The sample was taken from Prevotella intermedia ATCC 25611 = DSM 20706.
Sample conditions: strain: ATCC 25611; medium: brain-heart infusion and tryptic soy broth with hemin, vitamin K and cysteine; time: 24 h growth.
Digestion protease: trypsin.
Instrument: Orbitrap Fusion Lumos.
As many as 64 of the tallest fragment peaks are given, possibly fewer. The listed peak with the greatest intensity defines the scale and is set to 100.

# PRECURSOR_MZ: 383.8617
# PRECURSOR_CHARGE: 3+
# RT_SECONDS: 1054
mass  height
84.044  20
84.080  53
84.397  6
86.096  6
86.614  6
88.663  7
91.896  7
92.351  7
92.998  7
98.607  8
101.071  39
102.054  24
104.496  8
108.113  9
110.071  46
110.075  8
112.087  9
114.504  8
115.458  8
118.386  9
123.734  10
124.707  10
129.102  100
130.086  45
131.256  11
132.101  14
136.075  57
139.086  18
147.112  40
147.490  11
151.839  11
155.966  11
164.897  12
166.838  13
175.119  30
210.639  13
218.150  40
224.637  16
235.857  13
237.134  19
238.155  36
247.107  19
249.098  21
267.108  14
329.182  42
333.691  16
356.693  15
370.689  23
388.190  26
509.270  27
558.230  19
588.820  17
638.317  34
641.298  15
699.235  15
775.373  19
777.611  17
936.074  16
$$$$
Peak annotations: y1+ +K at 147.112 | y2+ +A at 218.150 | y4+ +YQ at 509.270 | y5+ +E at 638.317 | y6+ +H at 775.373 | y6++ at 388.190 | b5+ at 641.298 | y1-H2O+ at 129.102 | y1-NH3+ at 130.086 | y3-NH3+ at 329.182 | int. HEYQ at 558.230 | immonium E-H2O at 84.044 | immonium K-NH3 at 84.080 | immonium Q at 101.071 | immonium E at 102.054 | immonium H at 110.071 | immonium Y at 136.075
Likeliest peptide: M[+15.9949]KVHEYQAK, probability 99%
Elemental formula: C50H80N14O15S; Matched intensity: 55%; Bond coverage: 5 of 8; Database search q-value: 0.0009; Measured neutral mass: 1148.563 Da